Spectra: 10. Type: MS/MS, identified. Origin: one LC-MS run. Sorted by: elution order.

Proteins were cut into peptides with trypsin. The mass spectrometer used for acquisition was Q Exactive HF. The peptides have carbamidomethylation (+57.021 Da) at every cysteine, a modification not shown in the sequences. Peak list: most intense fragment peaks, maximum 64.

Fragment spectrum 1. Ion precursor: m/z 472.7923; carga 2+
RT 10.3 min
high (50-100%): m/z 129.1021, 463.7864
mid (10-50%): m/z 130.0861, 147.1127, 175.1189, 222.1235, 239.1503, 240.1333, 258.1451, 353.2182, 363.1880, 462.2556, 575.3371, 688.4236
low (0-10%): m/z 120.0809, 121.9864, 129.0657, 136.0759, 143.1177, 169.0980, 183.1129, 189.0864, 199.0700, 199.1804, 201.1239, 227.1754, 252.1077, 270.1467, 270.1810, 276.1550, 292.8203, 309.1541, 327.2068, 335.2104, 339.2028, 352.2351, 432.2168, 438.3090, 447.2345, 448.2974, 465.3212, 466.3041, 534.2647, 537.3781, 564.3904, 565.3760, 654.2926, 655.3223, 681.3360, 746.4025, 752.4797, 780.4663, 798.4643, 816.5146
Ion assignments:
y1: 147.1127
y2: 276.1550
y3: 363.1880
y4: 462.2556
y5: 575.3371
y6: 688.4236
y7: 816.5146
b7: 798.4643
y1-18: 129.1021
y1-17: 130.0861
y2-18: 258.1451
b2-18: 239.1503
b2-17: 240.1333
b3-18: 352.2351
b3-17: 353.2182
b4-18: 465.3212
b4-17: 466.3041
b5-18: 564.3904
b5-17: 565.3760
b7-18: 780.4663
precursor-18^2: 463.7864
internal LL-28: 199.1804
internal LL: 227.1754
Proposed peptide: QKLLVSEK 99%

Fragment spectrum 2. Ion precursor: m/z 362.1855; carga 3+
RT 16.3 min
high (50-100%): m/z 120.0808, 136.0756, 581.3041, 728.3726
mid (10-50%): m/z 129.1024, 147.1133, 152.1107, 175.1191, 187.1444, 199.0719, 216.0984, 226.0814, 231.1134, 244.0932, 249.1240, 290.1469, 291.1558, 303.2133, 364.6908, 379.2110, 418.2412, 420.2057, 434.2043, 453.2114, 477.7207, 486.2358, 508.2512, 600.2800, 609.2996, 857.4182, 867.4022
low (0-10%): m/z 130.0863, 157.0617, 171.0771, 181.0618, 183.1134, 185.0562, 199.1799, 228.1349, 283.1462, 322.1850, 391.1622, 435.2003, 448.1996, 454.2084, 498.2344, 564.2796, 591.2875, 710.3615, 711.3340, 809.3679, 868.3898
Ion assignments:
y1: 147.1133
y2: 303.2133
y2^2: 152.1107
y3: 418.2412
y4: 581.3041
y4^2: 291.1558
y5: 728.3726
y5^2: 364.6908
y6: 857.4182
y7^2: 486.2358
b2: 228.1349
y1-18: 129.1024
y1-17: 130.0863
y4-17: 564.2796
y5-18: 710.3615
y6-18^2: 420.2057
y7-17^2: 477.7207
internal NE-28: 216.0984
internal NE-18: 226.0814
internal NE: 244.0932
internal NEF: 391.1622
internal YDR: 435.2003
F immonium: 120.0808
Y immonium: 136.0756
Proposed peptide: INEFYDRK 99%

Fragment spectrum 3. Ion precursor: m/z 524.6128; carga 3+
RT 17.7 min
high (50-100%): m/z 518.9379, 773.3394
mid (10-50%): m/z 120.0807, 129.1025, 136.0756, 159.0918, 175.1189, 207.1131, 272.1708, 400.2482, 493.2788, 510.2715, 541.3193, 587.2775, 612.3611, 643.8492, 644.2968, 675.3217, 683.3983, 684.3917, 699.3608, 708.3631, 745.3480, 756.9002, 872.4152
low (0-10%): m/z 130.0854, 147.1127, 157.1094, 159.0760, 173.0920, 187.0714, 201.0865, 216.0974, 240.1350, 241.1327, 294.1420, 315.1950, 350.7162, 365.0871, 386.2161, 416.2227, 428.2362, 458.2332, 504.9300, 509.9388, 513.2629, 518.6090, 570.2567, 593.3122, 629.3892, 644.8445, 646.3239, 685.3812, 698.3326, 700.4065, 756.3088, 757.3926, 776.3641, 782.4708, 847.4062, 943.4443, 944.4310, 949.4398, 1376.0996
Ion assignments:
y1: 175.1189
y5: 629.3892
y5^2: 315.1950
y6^2: 350.7162
y7^2: 400.2482
y9^2: 493.2788
y11^2: 593.3122
y12^2: 643.8492
y13^2: 708.3631
b4: 458.2332
b5: 587.2775
b5^2: 294.1420
b6: 644.2968
b7: 773.3394
b8: 872.4152
b9: 943.4443
b13^2: 699.3608
y1-18: 157.1094
y3-17: 428.2362
y4-17: 541.3193
y5-17: 612.3611
y6-17: 683.3983
y7-17: 782.4708
b5-17: 570.2567
b7-17: 756.3088
a7: 745.3480
precursor-18^3: 518.6090
precursor-17^3: 518.9379
internal EG-28: 159.0760
internal TA: 173.0920
internal EG: 187.0714
internal AE: 201.0865
Proposed peptide: RETAEGEVAALNRR 99%

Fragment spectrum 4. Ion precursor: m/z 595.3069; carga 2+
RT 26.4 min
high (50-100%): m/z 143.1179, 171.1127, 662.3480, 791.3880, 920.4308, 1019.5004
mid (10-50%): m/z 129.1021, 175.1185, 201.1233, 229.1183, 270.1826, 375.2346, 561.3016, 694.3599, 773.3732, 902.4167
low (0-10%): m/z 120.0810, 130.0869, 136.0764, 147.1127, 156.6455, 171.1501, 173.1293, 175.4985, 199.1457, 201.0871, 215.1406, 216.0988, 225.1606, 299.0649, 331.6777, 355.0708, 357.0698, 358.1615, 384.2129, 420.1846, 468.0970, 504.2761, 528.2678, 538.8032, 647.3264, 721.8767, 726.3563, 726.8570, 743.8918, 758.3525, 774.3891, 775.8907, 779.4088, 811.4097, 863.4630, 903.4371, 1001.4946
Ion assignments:
y1: 175.1185
y3: 375.2346
y4: 504.2761
y5: 561.3016
y6: 662.3480
y6^2: 331.6777
y7: 791.3880
y8: 920.4308
y9: 1019.5004
b2: 171.1127
b3: 270.1826
b5: 528.2678
b9: 902.4167
y7-18: 773.3732
y9-18: 1001.4946
a2: 143.1179
internal VV-28: 171.1501
internal SI-28: 173.1293
internal VV: 199.1457
internal SI: 201.1233
internal VE: 229.1183
internal VEE: 358.1615
Proposed peptide: AVVEETGESIR 99%

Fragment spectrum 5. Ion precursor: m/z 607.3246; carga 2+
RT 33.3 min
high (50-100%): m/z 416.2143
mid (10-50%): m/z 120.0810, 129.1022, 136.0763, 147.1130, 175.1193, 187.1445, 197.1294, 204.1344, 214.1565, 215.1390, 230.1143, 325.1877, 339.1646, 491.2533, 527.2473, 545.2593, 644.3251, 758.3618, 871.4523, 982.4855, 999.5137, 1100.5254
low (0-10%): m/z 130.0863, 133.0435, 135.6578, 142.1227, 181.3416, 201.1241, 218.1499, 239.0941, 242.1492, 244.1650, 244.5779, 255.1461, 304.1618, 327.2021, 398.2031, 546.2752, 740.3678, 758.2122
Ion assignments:
y1: 147.1130
y2: 204.1344
y4: 416.2143
y5: 545.2593
y6: 644.3251
y7: 758.3618
y8: 871.4523
y9: 999.5137
b2: 215.1390
y1-18: 129.1022
y1-17: 130.0863
y4-18: 398.2031
y5-18: 527.2473
y9-17: 982.4855
y9-18^2: 491.2533
b2-18: 197.1294
b3-18: 325.1877
a2: 187.1445
internal QL-28: 214.1565
internal TQ: 230.1143
internal QL: 242.1492
internal LNV: 327.2021
Proposed peptide: ITQLNVEPDGK 99%

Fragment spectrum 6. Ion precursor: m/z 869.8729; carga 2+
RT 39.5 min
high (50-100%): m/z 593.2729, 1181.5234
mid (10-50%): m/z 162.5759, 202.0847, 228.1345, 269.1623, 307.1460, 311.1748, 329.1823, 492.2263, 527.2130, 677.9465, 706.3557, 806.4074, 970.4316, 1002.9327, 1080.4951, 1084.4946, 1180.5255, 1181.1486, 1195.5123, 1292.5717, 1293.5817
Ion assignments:
y2: 307.1460
y4: 492.2263
y5: 593.2729
y6: 706.3557
y9: 1080.4951
y10: 1195.5123
b3: 202.0847
b6-17: 527.2130
Proposed peptide: GGSLDNDCDVITGQCK 90%

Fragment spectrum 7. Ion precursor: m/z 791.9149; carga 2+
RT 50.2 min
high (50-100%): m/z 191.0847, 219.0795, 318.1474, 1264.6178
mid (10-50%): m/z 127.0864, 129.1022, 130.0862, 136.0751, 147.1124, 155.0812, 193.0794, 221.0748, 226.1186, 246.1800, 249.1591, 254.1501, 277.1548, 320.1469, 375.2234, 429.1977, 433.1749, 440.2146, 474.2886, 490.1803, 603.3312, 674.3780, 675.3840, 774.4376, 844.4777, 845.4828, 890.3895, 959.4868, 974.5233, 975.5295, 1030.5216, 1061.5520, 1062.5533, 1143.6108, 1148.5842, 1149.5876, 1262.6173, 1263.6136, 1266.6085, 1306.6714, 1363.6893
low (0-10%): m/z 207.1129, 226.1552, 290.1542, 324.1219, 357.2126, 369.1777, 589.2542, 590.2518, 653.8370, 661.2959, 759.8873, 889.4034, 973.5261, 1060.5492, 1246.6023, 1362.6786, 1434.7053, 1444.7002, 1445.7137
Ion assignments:
y1: 147.1124
y8: 959.4868
y9: 1030.5216
y10: 1143.6108
y11: 1306.6714
y11^2: 653.8370
b2: 277.1548
b3: 440.2146
y1-18: 129.1022
y1-17: 130.0862
a2: 249.1591
Y immonium: 136.0751
Proposed peptide: YIYLAGLQDRNEK 90%

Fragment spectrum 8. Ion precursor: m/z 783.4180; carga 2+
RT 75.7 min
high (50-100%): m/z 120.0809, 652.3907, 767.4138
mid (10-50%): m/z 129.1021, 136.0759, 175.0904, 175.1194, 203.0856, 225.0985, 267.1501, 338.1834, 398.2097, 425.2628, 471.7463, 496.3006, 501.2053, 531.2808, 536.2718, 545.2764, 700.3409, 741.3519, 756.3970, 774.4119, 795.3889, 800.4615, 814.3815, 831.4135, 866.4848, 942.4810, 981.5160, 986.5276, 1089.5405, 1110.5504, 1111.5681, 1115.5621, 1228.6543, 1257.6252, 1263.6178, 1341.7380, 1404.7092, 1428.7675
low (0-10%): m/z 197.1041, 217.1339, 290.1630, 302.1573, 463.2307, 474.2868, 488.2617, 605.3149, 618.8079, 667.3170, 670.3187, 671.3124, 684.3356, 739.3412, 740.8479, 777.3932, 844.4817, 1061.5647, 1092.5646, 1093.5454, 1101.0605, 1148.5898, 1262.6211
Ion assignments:
y1: 175.1194
y7: 800.4615
y9: 986.5276
y10: 1115.5621
y11: 1228.6543
y12: 1341.7380
y13: 1428.7675
b2: 225.0985
b3: 338.1834
b10: 1092.5646
a2: 197.1041
precursor-18^2: 774.4119
Proposed peptide: HSLLEADINVLGER 99%

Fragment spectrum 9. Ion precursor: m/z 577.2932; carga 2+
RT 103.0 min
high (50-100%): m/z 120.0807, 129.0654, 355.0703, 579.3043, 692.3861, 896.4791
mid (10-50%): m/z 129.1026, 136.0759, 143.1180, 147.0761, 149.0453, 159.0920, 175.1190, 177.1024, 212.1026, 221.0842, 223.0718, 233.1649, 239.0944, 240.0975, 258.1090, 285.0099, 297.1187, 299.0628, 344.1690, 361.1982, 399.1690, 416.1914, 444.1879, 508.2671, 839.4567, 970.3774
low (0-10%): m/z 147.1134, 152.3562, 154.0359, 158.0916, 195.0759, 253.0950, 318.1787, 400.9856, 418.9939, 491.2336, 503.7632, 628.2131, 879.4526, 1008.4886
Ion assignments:
y1: 175.1190
y2: 361.1982
y3: 508.2671
y4: 579.3043
y5: 692.3861
y6: 839.4567
y7: 896.4791
b2: 258.1090
y1-17: 158.0916
y2-17: 344.1690
y7-17: 879.4526
b2-18: 240.0975
b3-18: 297.1187
b4-18: 444.1879
internal GFL: 318.1787
F immonium: 120.0807
W immonium: 159.0920
Proposed peptide: EQGFLAFWR 99%

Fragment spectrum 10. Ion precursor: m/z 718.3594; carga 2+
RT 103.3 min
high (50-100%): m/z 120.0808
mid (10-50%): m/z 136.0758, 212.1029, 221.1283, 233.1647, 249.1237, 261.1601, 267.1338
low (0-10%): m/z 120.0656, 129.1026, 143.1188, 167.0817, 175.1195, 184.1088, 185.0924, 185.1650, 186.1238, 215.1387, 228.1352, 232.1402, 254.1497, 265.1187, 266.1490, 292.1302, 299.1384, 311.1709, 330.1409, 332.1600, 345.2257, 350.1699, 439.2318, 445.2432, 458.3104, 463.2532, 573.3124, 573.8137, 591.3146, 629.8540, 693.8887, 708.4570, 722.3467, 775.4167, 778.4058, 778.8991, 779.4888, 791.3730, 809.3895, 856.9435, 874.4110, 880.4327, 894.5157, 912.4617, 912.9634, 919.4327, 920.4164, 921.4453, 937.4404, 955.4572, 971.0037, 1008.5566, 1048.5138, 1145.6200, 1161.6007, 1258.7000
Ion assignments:
y1: 120.0656
y2: 267.1338
b2: 261.1601
b4: 463.2532
b9: 955.4572
y2-18: 249.1237
y3-18: 350.1699
y6-18: 591.3146
b4-18: 445.2432
b6-18: 722.3467
b7-18: 809.3895
b9-18: 937.4404
a2: 233.1647
internal LT: 215.1387
internal TY: 265.1187
internal NSAG: 330.1409
F immonium: 120.0808
Y immonium: 136.0758
Proposed peptide: IFTTYNSAGLTFT 90%